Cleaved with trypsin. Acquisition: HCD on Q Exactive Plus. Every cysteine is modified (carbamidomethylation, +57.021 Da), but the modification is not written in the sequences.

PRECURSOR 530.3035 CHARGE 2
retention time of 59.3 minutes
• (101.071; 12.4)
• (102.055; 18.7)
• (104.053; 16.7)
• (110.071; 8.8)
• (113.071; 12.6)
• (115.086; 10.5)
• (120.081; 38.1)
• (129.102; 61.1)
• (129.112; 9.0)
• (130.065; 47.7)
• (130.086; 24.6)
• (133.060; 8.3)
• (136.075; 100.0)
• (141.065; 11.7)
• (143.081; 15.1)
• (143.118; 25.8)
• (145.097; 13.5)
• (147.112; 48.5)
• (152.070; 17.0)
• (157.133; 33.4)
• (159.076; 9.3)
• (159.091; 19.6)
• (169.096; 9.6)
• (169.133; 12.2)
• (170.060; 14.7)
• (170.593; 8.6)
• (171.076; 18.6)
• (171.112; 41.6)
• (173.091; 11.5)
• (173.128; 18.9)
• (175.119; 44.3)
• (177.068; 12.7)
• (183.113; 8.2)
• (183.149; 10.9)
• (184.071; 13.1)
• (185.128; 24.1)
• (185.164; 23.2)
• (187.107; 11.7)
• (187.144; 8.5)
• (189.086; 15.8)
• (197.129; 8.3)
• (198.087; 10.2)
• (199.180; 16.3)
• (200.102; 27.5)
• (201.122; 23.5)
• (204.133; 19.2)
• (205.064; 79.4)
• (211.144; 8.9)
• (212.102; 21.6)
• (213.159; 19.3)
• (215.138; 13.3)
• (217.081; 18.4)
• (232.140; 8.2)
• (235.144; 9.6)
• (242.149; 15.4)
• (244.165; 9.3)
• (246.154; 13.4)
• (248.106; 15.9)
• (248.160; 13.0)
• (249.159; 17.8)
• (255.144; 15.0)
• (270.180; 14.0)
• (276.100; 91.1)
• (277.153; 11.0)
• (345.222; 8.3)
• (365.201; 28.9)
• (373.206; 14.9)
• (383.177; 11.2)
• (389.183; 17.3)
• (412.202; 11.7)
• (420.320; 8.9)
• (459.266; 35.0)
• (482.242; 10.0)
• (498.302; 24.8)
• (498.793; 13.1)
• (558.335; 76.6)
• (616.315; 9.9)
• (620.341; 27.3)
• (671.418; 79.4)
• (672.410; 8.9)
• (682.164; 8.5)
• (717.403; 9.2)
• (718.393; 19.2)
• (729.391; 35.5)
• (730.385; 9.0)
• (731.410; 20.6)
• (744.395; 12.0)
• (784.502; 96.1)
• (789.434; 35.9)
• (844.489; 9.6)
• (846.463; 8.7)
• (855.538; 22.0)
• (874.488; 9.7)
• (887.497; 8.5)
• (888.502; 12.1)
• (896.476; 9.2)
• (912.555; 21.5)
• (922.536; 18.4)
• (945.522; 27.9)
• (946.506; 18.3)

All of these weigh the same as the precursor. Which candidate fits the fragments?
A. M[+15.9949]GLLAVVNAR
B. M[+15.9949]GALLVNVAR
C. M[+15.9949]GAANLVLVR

Choice B (M[+15.9949]GALLVNVAR).

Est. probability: 99%
Fragment annotation: imm M 104.053, imm R 129.112, b2-CH4SO 141.065, y1 175.119, a2 177.068, b2 205.064, b3-CH4SO 212.102, internal-GAL 242.149, y2 246.154, a3 248.106, b3 276.100, y3 345.222, b4 389.183, y4 459.266, p-CH4SO²⁺ 498.302, y5 558.335, y6 671.418, y7 784.502, y8 855.538, y9 912.555